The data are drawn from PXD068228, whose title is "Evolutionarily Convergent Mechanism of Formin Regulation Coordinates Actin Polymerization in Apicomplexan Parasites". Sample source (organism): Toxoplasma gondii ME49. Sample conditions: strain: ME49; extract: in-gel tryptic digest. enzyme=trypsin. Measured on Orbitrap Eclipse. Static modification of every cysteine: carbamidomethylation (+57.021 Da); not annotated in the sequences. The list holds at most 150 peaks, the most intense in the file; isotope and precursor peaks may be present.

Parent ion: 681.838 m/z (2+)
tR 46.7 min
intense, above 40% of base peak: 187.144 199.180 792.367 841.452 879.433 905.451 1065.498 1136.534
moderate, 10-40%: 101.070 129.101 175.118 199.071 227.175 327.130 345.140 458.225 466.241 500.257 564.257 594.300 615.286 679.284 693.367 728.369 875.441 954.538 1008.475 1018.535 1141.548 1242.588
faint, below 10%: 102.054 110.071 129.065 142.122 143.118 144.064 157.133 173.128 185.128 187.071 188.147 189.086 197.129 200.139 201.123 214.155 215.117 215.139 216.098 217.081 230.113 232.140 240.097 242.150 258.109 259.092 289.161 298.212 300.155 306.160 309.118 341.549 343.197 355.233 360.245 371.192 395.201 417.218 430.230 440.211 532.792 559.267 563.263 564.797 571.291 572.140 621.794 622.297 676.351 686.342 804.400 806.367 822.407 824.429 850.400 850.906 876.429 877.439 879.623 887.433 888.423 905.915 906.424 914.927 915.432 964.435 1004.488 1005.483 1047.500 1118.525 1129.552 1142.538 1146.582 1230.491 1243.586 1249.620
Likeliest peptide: DTQILLDM(ox)QNR (near certain)
Mods: oxidation on M8
Formula: C55H95N17O21S
Calculated monoisotopic mass: 1361.6609 Da
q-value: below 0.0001
Neutral mass: 1361.661 Da
Peaks accounted for: y7-CH4SO = 841.452, y7 = 905.451, y6 = 792.367, b3 = 345.140, b3-H2O = 327.130, y6-CH4SO = 728.369, y5 = 679.284, y8-CH4SO = 954.538, Imm-Q = 101.070, b2-H2O = 199.071, y8 = 1018.535, y5-CH4SO = 615.286, b4 = 458.225, y4-CH4SO = 500.257, y4 = 564.257, y1 = 175.118, a2 = 189.086, b2 = 217.081, y9-H2O++ = 564.797, y3 = 417.218, y2 = 289.161, y7-H2O = 887.433, a4 = 430.230, y7-NH3 = 888.423, y9 = 1146.582, b4-H2O = 440.211, int. TQI = 343.197
Probably mixed in: LLAGEGEVQAYGR/2 at m/z 681.85, with b2 = 227.175, y2 = 232.140, b3 = 298.212, b4 = 355.233, y3 = 395.201, y4 = 466.241, y5 = 594.300, y6 = 693.367, y7 = 822.407, y8 = 879.433, y9 = 1008.475, y10 = 1065.498, y11 = 1136.534, y12 = 1249.620